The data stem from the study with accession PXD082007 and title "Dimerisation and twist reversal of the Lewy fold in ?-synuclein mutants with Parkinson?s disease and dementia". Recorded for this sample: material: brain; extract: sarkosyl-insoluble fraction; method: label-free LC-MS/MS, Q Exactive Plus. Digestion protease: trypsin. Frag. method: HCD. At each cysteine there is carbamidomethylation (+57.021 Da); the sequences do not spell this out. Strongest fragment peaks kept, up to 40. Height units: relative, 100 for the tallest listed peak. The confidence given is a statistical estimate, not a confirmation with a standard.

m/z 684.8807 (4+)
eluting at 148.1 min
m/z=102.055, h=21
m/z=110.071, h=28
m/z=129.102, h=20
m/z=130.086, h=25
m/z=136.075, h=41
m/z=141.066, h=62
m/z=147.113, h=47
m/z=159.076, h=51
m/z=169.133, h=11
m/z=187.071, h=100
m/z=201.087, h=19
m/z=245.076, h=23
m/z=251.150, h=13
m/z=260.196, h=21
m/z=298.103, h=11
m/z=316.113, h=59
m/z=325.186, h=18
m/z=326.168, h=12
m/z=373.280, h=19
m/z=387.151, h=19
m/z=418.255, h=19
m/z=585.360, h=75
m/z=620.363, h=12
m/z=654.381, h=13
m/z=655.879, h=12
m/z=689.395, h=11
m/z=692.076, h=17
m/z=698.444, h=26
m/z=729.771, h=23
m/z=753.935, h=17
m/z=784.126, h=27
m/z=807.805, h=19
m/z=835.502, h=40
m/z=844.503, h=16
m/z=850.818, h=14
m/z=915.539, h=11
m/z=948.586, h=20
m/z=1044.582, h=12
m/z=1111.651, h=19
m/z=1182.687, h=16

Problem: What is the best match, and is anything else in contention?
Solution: ADEAYLIGRGLAPVQAYLHIPDIIK (firm)

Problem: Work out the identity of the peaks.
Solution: 102.055 [imm E], 110.071 [imm H], 129.102 [y1-H2O], 130.086 [y1-NH3], 136.075 [imm Y], 147.113 [y1], 159.076 [a2], 187.071 [b2], 201.087 [int EA], 245.076 [int DE], 251.150 [int LH], 260.196 [y2], 298.103 [b3-H2O], 316.113 [b3], 325.186 [int PVQ], 326.168 [int IPD], 373.280 [y3], 387.151 [b4], 418.255 [y7++], 585.360 [y5], 654.381 [y18+++], 655.879 [y11++], 692.076 [y19+++], 698.444 [y6], 729.771 [y20+++], 753.935 [y13++], 784.126 [y21+++], 807.805 [y22+++], 835.502 [y7], 850.818 [y23+++], 948.586 [y8], 1111.651 [y9], 1182.687 [y10]

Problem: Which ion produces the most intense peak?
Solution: For m/z 187.071, the assignment is b2: the first 2 residues (AD), charge 1+.

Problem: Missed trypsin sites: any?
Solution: Cleavage was missed after R9, for a total of 1.